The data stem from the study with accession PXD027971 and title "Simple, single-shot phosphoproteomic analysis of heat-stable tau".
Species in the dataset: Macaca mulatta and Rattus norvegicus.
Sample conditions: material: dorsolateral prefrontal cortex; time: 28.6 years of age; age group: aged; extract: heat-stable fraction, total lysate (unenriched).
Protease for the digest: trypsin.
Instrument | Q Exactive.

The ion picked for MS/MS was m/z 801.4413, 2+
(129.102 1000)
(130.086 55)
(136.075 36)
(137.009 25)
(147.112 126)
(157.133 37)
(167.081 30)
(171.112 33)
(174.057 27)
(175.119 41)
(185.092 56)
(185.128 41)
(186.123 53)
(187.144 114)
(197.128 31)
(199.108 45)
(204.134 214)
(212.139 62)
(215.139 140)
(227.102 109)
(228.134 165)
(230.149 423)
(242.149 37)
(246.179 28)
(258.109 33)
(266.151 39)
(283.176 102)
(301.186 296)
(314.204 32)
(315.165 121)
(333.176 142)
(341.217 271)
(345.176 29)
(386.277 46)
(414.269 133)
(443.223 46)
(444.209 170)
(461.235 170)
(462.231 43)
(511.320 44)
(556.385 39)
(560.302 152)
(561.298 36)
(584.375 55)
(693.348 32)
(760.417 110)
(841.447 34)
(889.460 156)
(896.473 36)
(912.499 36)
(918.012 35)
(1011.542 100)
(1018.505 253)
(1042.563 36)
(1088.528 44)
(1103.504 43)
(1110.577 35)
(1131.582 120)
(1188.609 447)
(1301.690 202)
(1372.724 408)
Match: TKALGLEESLVQEGK
Probability correct: 0.99
Close rivals: none
Chemical formula: C69H120N18O25 | Monoisotopic mass: 1600.8672 Da | Matched intensity: 80% | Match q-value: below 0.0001 | Observed mass: 1600.868 Da | Order not shown by the fragments: T1-K2, S9-L10
Identified fragments: y1-H2O (129.102); y1-NH3 (130.086); y1 (147.112); int(AL-CO) (157.133); int(LG) (171.112); int(AL) (185.128); y2-H2O (186.123); y2 (204.134); b2-H2O (212.139); int(VQ) (228.134); b2 (230.149); int(ALG) (242.149); int(QE) (258.109); b3-H2O (283.176); b3 (301.186); y3-H2O (315.165); y3 (333.176); int(LVQ) (341.217); a4 (386.277); b4 (414.269); y4-H2O (443.223); y4-NH3 (444.209); y4 (461.235); y5 (560.302); b6 (584.375); y7 (760.417); y8 (889.460); y9 (1018.505); y10 (1131.582); y11 (1188.609); y12 (1301.690); y13 (1372.724)